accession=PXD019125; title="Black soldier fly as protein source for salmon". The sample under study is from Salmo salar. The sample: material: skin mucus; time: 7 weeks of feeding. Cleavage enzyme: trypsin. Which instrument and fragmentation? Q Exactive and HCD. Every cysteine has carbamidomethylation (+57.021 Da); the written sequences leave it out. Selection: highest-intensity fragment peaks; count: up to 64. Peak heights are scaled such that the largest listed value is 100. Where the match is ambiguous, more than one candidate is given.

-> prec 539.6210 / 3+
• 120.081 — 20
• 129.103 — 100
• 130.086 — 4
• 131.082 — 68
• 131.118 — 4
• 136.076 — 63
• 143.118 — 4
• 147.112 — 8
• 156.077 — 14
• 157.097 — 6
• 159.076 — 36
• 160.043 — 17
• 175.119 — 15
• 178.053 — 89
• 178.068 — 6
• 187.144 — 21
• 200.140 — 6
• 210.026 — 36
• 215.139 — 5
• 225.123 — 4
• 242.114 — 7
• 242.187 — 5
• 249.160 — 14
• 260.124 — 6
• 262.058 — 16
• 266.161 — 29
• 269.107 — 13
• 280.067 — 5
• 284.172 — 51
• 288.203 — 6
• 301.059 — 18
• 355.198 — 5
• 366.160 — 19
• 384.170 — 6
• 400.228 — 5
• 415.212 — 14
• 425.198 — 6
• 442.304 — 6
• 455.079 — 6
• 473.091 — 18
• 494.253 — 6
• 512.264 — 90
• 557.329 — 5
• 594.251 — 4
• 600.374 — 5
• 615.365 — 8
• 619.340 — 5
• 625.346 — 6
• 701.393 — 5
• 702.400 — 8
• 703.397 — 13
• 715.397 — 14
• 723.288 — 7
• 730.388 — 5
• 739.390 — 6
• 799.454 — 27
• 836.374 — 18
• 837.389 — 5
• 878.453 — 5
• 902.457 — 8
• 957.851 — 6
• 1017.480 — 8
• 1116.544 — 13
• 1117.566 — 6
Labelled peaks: 147.112 is y1 | 284.172 is y2 | 415.212 is y3 | 512.264 is y4 | 625.346 is y5 | 739.390 is y6 | 902.457 is y7 | 1017.480 is y8 | 1116.544 is y9 | 159.076 is b2 | 260.124 is b3 | 600.374 is b6 | 715.397 is b7 | 878.453 is b8 | 129.103 is y1-H2O | 130.086 is y1-NH3 | 266.161 is y2-H2O | 494.253 is y4-H2O | 242.114 is b3-H2O | 355.198 is b4-H2O | 131.082 is a2 | 366.160 is internal-PMH | 442.304 is internal-TLKV | 136.076 is imm(Y)
ID: SATLKVDYNLPMHK
How sure: 99%
Chemical formula: C72H117N19O21S; Precursor mass error: +1.2 ppm; Bond coverage: 11 of 13; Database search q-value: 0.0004; Precursor neutral mass: 1615.841 Da; Residues the ladder does not order: S1-A2, L4-K5